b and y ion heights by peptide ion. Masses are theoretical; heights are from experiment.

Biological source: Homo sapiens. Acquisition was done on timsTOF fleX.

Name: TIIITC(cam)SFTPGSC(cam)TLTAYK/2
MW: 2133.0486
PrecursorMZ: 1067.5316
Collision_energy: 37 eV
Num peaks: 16
310.1761 83 y2
328.2231 100 b3
381.2133 60 y3
441.3072 67 b4
482.2609 66 y4
542.3548 10 b5
595.3450 54 y5
702.3855 33 b6
789.4175 42 b7
936.4859 40 b8
943.4553 91 y8
1000.4768 74 y9
1037.5336 49 b9
1097.5295 52 y10
1198.5773 39 y11
1539.7181 51 b14

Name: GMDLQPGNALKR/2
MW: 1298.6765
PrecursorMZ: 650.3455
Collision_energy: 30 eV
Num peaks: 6
304.0962 58 b3
417.1802 77 b4
545.2388 100 b5
755.4523 86 y7
883.5108 96 y8
1111.6218 67 y10

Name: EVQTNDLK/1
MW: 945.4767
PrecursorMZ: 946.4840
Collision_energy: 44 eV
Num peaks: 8
375.2238 12 y3
458.2245 18 b4
489.2667 100 y4
590.3144 35 y5
687.2944 40 b6
718.3730 50 y6
800.3785 6 b7
817.4414 29 y7

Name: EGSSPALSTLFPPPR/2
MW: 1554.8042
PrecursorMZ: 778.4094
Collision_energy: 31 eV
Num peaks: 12
369.2245 100 y3
466.2773 74 y4
529.2253 74 b6
613.3456 48 y5
642.3093 96 b7
827.4774 73 y7
914.5094 76 y8
943.4731 62 b10
1090.5415 90 b11
1098.6306 65 y10
1187.5942 57 b12
1195.6833 36 y11

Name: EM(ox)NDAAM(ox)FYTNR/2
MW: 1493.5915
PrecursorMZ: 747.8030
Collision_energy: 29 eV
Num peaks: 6
390.2096 44 y3
553.2729 86 y4
700.3413 100 y5
847.3767 28 y6
918.4138 84 y7
989.4509 89 y8

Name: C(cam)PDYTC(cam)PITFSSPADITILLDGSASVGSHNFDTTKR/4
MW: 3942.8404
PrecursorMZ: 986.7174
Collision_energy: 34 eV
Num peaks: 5
797.2593 30 b6
1007.3961 60 b8
1009.5187 100 y19(2+)
1108.4438 58 b9
1258.1429 54 y24(2+)